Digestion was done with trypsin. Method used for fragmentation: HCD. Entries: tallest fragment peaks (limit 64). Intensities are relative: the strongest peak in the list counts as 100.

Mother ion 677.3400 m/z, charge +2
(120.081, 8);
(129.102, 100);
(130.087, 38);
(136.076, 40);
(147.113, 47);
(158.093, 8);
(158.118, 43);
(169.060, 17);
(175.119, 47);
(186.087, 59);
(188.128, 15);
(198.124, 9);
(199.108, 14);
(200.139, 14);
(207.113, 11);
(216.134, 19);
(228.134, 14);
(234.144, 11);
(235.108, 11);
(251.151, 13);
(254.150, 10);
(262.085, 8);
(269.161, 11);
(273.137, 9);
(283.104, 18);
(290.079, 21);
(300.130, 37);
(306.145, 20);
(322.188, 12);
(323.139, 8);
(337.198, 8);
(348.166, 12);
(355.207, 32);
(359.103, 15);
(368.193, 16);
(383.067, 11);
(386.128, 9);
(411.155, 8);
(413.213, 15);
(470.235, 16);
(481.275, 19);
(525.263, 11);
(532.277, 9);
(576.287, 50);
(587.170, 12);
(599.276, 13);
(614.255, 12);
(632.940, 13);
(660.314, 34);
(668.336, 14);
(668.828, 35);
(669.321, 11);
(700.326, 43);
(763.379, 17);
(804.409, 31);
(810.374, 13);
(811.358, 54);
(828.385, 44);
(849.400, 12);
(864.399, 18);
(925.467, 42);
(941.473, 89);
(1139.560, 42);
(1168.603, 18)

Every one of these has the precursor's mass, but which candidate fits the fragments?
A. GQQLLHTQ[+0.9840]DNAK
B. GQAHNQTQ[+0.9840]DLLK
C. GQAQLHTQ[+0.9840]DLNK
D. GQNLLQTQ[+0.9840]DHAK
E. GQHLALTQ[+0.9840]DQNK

Pick D, GQNLLQTQ[+0.9840]DHAK.

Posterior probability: 99%
Peaks accounted for: y1-H2O+ at 129.102; y1-NH3+ at 130.087; y1+ at 147.113; a2+ at 158.093; b2-NH3+ at 169.060; b2+ at 186.087; y2-H2O+ at 200.139; int. NL at 228.134; b3-NH3+ at 283.104; b3+ at 300.130; y3-H2O+ at 337.198; y3+ at 355.207; b4+ at 413.213; y4+ at 470.235; y10-NH3++ at 576.287; y5+ at 599.276; precursor-H2O++ at 668.336; precursor-NH3++ at 668.828; y6+ at 700.326; y7-H2O+ at 810.374; y7-NH3+ at 811.358; y7+ at 828.385; y8+ at 941.473; y10+ at 1168.603